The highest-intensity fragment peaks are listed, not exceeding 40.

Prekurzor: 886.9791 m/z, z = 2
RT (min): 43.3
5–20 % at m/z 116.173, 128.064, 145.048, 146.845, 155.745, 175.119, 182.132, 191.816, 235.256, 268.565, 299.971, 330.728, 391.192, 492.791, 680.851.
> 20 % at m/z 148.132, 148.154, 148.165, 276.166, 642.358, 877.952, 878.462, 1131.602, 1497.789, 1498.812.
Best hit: RKEIDLLLGQTDDTR, probability 0.90
Modified residues: none
Chemical formula: C74H129N23O27
Calculated monoisotopic mass: 1771.9428 Da
Precursor mass error: +0.5 ppm
Share of listed intensity explained: 47%
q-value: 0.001
Species: Homo sapiens
Neutral mass: 1771.944 Da
Stretches of unproven order: R1-D5, L6-D12
Ions assigned:
276.166,y2
878.462,prec-NH3++
1497.789,b13
642.358,b5
1131.602,y10
391.192,y3
175.119,y1

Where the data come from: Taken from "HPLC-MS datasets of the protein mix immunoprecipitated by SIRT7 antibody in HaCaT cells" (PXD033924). The sample originates from Homo sapiens. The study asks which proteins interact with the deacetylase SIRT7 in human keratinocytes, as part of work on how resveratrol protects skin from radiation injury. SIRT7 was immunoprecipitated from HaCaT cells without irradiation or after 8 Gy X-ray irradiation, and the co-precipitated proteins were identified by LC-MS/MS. Recorded for this sample: strain: HaCaT; material: keratinocyte cell lysate; medium: DMEM with 10% fetal bovine serum. The digesting enzyme was trypsin. Run on Orbitrap Fusion, fragmented with HCD.